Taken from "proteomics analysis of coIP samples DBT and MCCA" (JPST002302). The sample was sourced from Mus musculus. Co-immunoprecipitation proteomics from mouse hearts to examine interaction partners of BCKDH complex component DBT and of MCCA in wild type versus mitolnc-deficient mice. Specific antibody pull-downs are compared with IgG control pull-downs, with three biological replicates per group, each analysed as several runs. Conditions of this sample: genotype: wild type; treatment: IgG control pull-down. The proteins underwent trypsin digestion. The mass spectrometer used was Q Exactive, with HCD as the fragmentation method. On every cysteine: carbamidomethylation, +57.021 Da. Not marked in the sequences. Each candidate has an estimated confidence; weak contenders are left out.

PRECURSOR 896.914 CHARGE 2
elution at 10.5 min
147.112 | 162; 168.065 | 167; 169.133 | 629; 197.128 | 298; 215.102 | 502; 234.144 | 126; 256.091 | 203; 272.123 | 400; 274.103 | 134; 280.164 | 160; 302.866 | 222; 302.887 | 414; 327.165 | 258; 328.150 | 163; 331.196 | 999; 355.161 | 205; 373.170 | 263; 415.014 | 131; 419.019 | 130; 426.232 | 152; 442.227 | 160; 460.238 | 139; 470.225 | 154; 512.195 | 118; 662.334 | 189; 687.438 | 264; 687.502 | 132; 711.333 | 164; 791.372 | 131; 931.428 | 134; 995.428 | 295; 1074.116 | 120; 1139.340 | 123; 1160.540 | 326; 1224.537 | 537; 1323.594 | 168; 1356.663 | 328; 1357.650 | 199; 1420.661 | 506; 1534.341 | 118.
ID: VDGTPVTQGM(ox)ETTQ(deam)PSK (0.99)
Modified residues: oxidation on M10 and deamidation on Q14; Chemical formula: C73H121N19O31S; Calculated monoisotopic mass: 1791.8197 Da; Intensity explained: 73%; Bonds covered: 12 of 16; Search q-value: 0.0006; Neutral mass: 1791.813 Da
Ions assigned:
147.112 y1
169.133 PV-CO internal
197.128 PV internal
215.102 b2
234.144 y2
256.091 DGT-H2O internal
272.123 b3
274.103 DGT internal
328.150 TQ(deam)P internal
331.196 y3
355.161 b4-H2O
373.170 b4
426.232 PVTQ internal
442.227 y4-H2O
460.238 y4
470.225 b5
662.334 y6
791.372 y7
931.428 y9-CH4SO
995.428 y9
1160.540 y11-CH4SO
1224.537 y11
1323.594 y12
1356.663 y13-CH4SO
1420.661 y13